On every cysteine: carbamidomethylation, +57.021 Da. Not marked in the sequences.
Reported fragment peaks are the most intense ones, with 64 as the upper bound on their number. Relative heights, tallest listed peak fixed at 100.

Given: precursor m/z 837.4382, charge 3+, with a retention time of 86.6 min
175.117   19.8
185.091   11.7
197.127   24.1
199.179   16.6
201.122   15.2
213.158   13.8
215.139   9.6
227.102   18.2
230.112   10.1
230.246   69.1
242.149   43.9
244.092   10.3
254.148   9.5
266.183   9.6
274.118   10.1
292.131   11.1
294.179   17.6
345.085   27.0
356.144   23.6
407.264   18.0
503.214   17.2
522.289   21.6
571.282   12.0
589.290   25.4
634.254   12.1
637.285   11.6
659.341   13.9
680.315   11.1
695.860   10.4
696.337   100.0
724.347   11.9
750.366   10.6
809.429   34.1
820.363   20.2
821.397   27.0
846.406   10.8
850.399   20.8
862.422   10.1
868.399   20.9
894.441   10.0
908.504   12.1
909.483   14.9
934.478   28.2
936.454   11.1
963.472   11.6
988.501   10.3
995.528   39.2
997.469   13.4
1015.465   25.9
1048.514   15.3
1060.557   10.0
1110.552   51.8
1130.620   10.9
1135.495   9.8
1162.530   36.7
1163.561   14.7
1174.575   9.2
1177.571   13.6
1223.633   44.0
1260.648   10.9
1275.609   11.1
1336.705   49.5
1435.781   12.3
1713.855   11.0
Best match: AAVLSPEEFMVLLDSVLPESAHR, highly likely
Elemental formula: C112H180N28O35S; Theoretical neutral mass: 2509.2887 Da; Backbone bonds with an ion: 10 of 22; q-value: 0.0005; Precursor neutral mass: 2509.293 Da; Termini: one end was not made by the enzyme; Order not fixed by the main ion series: A1-V3, L4-M10, P18-H22
Explained peaks: 175.117 [y1], 242.149 [b3], 356.144 [internal PEE], 503.214 [internal PEEF], 634.254 [internal PEEFM], 696.337 [y6], 809.429 [y7], 908.504 [y8], 995.528 [y9], 1110.552 [y10], 1174.575 [b11], 1223.633 [y11], 1336.705 [y12], 1435.781 [y13]

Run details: Species: Homo sapiens. Protein digestion was performed with trypsin. Instrument and fragmentation method: Q Exactive, HCD.